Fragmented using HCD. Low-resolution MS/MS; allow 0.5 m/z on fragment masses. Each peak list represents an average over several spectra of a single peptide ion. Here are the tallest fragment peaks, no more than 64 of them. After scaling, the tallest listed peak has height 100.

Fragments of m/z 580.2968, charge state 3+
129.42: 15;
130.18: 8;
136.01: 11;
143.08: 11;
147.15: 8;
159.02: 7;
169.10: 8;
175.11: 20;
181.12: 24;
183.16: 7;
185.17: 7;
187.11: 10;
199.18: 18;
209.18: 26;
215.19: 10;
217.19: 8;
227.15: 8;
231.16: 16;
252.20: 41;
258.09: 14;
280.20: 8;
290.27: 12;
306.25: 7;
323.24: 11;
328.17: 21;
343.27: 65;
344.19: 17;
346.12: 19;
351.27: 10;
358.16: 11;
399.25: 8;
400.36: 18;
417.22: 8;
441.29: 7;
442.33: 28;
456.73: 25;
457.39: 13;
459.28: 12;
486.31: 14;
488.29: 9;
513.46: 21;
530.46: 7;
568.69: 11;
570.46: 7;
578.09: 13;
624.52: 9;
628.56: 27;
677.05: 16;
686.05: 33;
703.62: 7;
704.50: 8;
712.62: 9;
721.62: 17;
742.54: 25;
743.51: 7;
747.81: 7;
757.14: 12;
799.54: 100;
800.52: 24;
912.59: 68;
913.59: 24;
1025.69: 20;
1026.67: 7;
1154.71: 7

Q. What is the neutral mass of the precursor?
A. 1737.869 Da, where the mass equals 3 times (m/z − 1.00728).

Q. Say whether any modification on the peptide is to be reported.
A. No, there is none to report.

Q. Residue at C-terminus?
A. R = arginine.

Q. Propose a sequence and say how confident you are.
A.
#1 EPAADTEILGYHVPAR, probability 99%

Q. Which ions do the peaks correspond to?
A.
136.01: Imm-Y
175.11: y1
185.17: b4++
199.18: a2
209.18: b2-H2O
227.15: b2
280.20: b3-H2O
290.27: y5++
343.27: y3
351.27: b4-H2O
400.36: y7++
442.33: y4
456.73: y8++
513.46: y9++
578.09: y10++
628.56: y11++
677.05: y12-H2O++
686.05: y12++
712.62: y13-H2O++
721.62: y13++
742.54: y6
743.51: y6 isotope
757.14: y14++
799.54: y7
800.52: y7 isotope
912.59: y8
913.59: y8 isotope
1025.69: y9
1026.67: y9 isotope
1154.71: y10

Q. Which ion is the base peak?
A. The ion y7 gives the peak at m/z 799.54; it corresponds to the last 7 residues (GYHVPAR), charge 1+.

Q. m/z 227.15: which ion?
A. The signal at m/z 227.15 corresponds to b2, namely the first 2 residues (EP), charge 1+.

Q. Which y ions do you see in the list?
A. y1, y3, y4, y5, y6, y7, y8, y9, y10, y11, y12, y13 and y14.

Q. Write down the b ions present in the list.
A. b2 and b4.